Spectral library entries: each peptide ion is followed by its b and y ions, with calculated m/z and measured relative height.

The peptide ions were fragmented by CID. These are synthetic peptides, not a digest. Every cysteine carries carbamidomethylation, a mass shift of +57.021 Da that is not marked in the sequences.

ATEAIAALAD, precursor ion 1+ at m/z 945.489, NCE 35
389.20 23 y4
460.24 1 y5
486.26 9 b5
557.29 9 b6
628.33 39 b7
741.41 91 b8
773.40 6 y8
812.45 100 b9
874.45 3 y9

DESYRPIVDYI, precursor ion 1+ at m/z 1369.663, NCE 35
651.27 5 b5
719.40 2 y6
960.48 21 b8
1038.56 2 y8
1075.51 100 b9
1125.59 19 y9
1238.57 4 b10
1254.64 43 y10

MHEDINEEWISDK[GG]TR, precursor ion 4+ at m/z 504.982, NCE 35
175.12 5 y1
199.58 4 b3²⁺
257.09 2 b4²⁺
259.66 6 y3²⁺
269.11 5 b2
276.17 8 y2
313.63 8 b5²⁺
317.17 3 y4²⁺
340.51 9 y7³⁺
360.69 41 y5²⁺
370.66 31 b6²⁺
383.53 27 y8³⁺
398.15 3 b3
417.23 39 y6²⁺
426.54 26 y9³⁺
435.18 33 b7²⁺
464.56 62 y10³⁺
499.70 21 b8²⁺
510.27 9 y7²⁺
513.18 19 b4
518.30 7 y3
540.59 3 y12³⁺
574.79 100 y8²⁺
581.25 2 b13³⁺
583.61 5 y13³⁺
592.74 10 b9²⁺
614.94 7 b14³⁺
626.26 34 b5
629.29 17 y14³⁺
633.33 13 y4
639.31 89 y9²⁺
649.28 10 b10²⁺
692.80 8 b11²⁺
696.33 55 y10²⁺
720.36 25 y5
740.30 9 b6
750.31 2 b12²⁺
752.87 1 y11²⁺
810.39 2 y12²⁺
833.45 3 y6
869.35 4 b7
998.39 1 b8

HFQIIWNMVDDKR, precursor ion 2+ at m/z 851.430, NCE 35
285.13 24 b2
303.21 41 y2
413.19 10 b3
418.24 20 y3
470.25 5 b7²⁺
526.28 37 b4
532.25 2 y8²⁺
533.27 15 y4
535.77 2 b8²⁺
588.80 2 y9²⁺
632.34 15 y5
639.36 44 b5
642.81 5 b10²⁺
645.34 12 y10²⁺
700.33 5 b11²⁺
709.37 7 y11²⁺
763.38 24 y6
764.37 22 b12²⁺
782.90 44 y12²⁺
825.44 34 b6
877.42 41 y7
939.48 12 b7
1063.50 100 y8
1070.52 12 b8
1169.59 15 b9
1176.58 71 y9
1284.62 27 b10
1289.67 46 y10
1399.65 73 b11
1417.73 56 y11
1527.74 20 b12
1564.79 7 y12

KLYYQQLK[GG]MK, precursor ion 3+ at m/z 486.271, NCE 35
147.11 3 y1
242.19 5 b2
260.65 5 y3²⁺
278.15 21 y2
317.19 5 y4²⁺
348.69 26 b5²⁺
381.22 5 y5²⁺
405.25 17 b3
412.72 26 b6²⁺
445.25 3 y6²⁺
469.26 21 b7²⁺
520.29 100 y3
526.78 11 y7²⁺
568.31 23 b4
590.33 16 b8²⁺
608.31 10 y8²⁺
633.38 45 y4
655.85 9 b9²⁺
664.86 14 y9²⁺
696.37 28 b5
761.43 20 y5
824.43 21 b6
937.51 6 b7

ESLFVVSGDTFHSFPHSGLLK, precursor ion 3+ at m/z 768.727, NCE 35
330.17 2 b3
449.76 1 y8²⁺
477.23 2 b4
561.81 2 y10²⁺
576.30 3 b5
675.37 2 b6
685.86 3 y12²⁺
743.38 2 y13²⁺
751.45 5 y7
815.40 66 y15²⁺
864.94 100 y16²⁺
914.47 53 y17²⁺
985.55 2 y9
988.01 30 y18²⁺
1044.55 6 y19²⁺

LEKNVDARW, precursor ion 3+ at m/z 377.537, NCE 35
205.10 2 y1
216.62 3 y3²⁺
243.13 15 b2
274.13 4 y4²⁺
292.67 5 b5²⁺
323.67 5 y5²⁺
350.19 25 b6²⁺
361.20 5 y2
432.24 35 y3
444.74 65 y7²⁺
463.76 6 b8²⁺
485.27 5 b4
509.26 100 y8²⁺
547.26 25 y4
584.34 2 b5
646.33 1 y5
760.37 4 y6